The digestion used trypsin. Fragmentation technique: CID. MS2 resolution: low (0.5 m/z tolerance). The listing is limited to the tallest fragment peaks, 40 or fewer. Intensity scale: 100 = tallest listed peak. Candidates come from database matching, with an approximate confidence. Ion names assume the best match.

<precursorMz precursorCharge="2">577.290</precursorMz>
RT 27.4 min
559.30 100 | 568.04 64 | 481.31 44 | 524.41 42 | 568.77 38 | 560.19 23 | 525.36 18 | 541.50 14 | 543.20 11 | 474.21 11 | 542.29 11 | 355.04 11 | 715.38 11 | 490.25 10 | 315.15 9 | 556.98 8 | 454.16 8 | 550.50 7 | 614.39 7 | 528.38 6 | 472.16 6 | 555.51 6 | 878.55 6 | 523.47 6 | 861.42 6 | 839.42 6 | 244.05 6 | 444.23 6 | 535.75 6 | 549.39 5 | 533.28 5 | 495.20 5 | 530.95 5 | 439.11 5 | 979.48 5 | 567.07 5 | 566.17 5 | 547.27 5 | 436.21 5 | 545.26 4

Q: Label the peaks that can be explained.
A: 244.05 y2, 315.15 y3, 439.11 b4, 444.23 y4, 481.31 y9-H2O(2+), 490.25 y9(2+), 543.20 y5, 568.04 parent-H2O(2+), 614.39 y6, 715.38 y7, 839.42 b8, 861.42 y8-NH3, 878.55 y8

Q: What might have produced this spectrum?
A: SSTYTAVEAPK (high, 99%)

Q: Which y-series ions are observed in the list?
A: y2, y3, y4, y5, y6, y7, y8 and y9.

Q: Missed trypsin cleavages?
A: It has none.

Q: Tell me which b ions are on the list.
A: b4 and b8.